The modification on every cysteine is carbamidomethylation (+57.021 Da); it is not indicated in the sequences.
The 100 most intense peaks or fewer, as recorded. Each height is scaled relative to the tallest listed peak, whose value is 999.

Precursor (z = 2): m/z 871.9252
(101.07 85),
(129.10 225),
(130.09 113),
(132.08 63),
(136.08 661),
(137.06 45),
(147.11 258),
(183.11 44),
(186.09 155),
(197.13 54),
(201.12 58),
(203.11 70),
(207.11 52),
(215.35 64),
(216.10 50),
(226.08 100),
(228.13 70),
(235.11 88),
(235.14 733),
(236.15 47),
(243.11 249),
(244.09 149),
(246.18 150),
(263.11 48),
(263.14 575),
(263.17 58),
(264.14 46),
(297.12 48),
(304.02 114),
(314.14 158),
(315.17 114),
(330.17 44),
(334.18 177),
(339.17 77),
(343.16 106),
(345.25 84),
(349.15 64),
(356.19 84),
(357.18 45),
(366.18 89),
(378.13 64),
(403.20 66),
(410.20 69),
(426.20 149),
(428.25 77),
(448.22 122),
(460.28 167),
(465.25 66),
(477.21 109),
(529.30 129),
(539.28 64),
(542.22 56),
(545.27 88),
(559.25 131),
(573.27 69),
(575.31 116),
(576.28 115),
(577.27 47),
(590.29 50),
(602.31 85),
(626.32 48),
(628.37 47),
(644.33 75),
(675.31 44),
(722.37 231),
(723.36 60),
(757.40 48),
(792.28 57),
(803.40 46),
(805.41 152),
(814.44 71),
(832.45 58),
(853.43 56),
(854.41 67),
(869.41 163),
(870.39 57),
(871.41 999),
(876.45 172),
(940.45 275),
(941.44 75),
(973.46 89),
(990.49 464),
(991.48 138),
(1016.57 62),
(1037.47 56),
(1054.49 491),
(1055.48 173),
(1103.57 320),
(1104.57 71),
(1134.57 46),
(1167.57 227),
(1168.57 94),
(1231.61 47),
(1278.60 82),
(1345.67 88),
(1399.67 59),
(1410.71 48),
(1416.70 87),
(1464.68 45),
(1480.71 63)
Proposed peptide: VYANQLNAM[+15.9949]FDDVVK
Certainty: 99%
Modified residues: oxidation on M9 | Calculated mass: 1741.8345 Da | Error: +0.8 ppm | Matched intensity: 63% | Cleavages seen: 13 of 14 | From protein: ATP synthase gamma chain (atpG, A0AAI8QGD5) | Protein's organism: Helicobacter cinaedi | Neutral mass: 1741.836 Da | Order not shown by the fragments: V1-Y2
Peak annotations:
147.11 → y(1)
246.18 → y(2)
345.25 → y(3)
460.28 → y(4)
575.31 → y(5)
722.37 → y(6)
869.41 → y(7)
940.45 → y(8)
1054.49 → y(9)
1167.57 → y(10)
1480.71 → y(13)
263.14 → b(2)
334.18 → b(3)
448.22 → b(4)
576.28 → b(5)
803.40 → b(7)
129.10 → y(1)-H2O
130.09 → y(1)-NH3
805.41 → y(7)-CH4SO
876.45 → y(8)-CH4SO
990.49 → y(9)-CH4SO
1103.57 → y(10)-CH4SO
1278.60 → y(11)-NH3
1345.67 → y(12)-CH4SO
1416.70 → y(13)-CH4SO
559.25 → b(5)-NH3
235.14 → a(2)
186.09 → internal AN
207.11 → internal YA-CO
228.13 → internal LN
235.11 → internal YA
243.11 → internal NQ
314.14 → internal ANQ
349.15 → internal YAN
356.19 → internal NQL
378.13 → internal FDD
477.21 → internal YANQ
101.07 → imm. Q
136.08 → imm. Y
236.15 → a(2) iso1
264.14 → b(2) iso1
941.44 → y(8) iso1
1055.48 → y(9) iso1
1104.57 → y(10)-CH4SO iso1
1168.57 → y(10) iso1

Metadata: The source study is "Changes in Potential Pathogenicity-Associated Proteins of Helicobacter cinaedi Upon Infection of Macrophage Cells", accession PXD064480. Sample origin: Helicobacter cinaedi CCUG 18818 = ATCC BAA-847. The sample: strain: ATCC BAA-847. Protease used: trypsin. MS/MS acquired on Q Exactive HF.